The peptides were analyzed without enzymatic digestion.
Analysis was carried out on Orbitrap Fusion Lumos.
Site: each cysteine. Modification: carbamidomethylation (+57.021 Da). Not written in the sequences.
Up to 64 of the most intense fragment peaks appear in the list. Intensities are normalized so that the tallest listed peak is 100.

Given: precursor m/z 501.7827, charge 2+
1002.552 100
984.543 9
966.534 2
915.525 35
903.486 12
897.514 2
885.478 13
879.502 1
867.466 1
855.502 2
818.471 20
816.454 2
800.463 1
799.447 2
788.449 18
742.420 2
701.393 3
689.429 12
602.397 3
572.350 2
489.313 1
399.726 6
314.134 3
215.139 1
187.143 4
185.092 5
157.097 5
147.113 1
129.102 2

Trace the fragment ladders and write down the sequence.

Precursor record: m/z 501.7827 | charge 2+ | neutral mass 1001.551 Da.

y ladder as read from the C-terminus, with water plus a proton (19.018) as the base:
y 489.313: +470.295 = a stretch that the mass alone does not identify
y 602.397: +113.084 = L/I
y 689.429: +87.032 = S
y 818.471: +129.042 = E
y 915.525: +97.054 = P
How far from the last y ion to MH+? 87.03 = S

b ions in order from the N-terminus, measured from a proton (1.007):
b2 185.092: +184.085 = possibly P + S (order not shown)
b3 314.134: +129.042 = E
b 885.478: +571.344 = a stretch that the mass alone does not identify
Subtracting water and the last b ion from MH+: 99.07 = V

Across the two ladders, b 885.478 to the complement of y 489.313: 371.23 = a stretch that the mass alone does not identify

These steps get as far as SPESL[371.23 Da]V, leaving the gaps open. Read L as L or I.

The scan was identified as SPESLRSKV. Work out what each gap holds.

371.23: RSK, 371.228 by calculation
Peptide mass: 1001.551 Da (calculated).

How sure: very strong
What each peak is: 1002.552 [parent] | 915.525 [y8] | 818.471 [y7] | 885.478 [b8] | 689.429 [y6] | 157.097 [a2] | 185.092 [b2] | 314.134 [b3] | 602.397 [y5] | 897.514 [y8-H2O] | 489.313 [y4] | 800.463 [y7-H2O] | 867.466 [b8-H2O]